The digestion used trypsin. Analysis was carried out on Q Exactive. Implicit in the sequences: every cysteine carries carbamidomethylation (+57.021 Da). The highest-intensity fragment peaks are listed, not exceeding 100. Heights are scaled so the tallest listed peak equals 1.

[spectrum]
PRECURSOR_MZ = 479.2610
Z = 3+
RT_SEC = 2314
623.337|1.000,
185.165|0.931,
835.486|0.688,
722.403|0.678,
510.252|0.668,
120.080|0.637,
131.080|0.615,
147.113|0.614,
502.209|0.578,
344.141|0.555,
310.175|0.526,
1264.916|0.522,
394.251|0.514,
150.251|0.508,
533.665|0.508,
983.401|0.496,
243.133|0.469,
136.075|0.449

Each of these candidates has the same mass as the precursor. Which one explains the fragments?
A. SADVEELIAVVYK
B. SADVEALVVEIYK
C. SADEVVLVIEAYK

Choice C (SADEVVLVIEAYK).

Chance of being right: 0.99
Fragment ions:
131.080 → a_2
136.075 → imm(Y)
147.113 → y_1
243.133 → int IE
310.175 → y_2
344.141 → int DEV
502.209 → b_5
510.252 → y_4
623.337 → y_5
722.403 → y_6
835.486 → y_7